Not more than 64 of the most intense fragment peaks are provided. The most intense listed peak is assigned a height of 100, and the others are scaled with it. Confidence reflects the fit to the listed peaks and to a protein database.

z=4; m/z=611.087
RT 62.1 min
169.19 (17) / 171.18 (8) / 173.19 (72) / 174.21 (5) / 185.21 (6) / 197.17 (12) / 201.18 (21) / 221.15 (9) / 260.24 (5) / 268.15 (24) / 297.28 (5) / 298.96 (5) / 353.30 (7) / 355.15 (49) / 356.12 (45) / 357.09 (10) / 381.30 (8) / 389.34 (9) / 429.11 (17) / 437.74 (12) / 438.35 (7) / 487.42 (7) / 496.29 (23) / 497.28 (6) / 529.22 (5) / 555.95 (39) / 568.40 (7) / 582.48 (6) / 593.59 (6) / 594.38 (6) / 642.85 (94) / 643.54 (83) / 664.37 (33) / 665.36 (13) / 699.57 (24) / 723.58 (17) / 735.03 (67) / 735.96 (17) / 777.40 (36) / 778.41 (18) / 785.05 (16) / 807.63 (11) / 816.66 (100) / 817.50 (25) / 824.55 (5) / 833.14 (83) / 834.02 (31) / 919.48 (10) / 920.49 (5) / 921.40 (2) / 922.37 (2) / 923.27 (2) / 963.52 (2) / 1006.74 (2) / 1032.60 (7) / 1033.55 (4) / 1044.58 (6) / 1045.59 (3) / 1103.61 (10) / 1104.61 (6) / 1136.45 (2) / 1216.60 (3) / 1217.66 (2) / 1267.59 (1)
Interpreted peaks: y11²⁺ at 594.38; y12²⁺ at 642.85; y13²⁺ at 699.57; y14²⁺ at 735.03; y16²⁺ at 833.14; y16³⁺ at 555.95; b5 at 496.29; b6²⁺ at 297.28; b7 at 664.37; b8 at 777.40; b8²⁺ at 389.34; b9²⁺ at 437.74; b11 at 1044.58; y5-H2O at 568.40; b19-H2O²⁺ at 919.48; a2 at 197.17; b5 iso1 at 497.28; b7 iso1 at 665.36; b8 iso1 at 778.41; b11 iso1 at 1045.59
Interpretation: SHSALPALPVAIPGSAETRLPNSR (99%)
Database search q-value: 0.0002; Protein: USP6 N-terminal-like protein (Usp6nl, Q80XC3); Location: 506-529; Taxon: Mus musculus; Observed mass: 2440.319 Da

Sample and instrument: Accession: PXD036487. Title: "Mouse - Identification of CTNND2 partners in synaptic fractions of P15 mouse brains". Sample source (organism): Mus musculus. Experimental condition: strain: Swiss; material: brain synaptic membrane fraction; time: postnatal day 15. Proteins were cut into peptides with trypsin. Instrument = Orbitrap Fusion; fragmentation = HCD. Expect fragment mass errors of up to 0.5 m/z.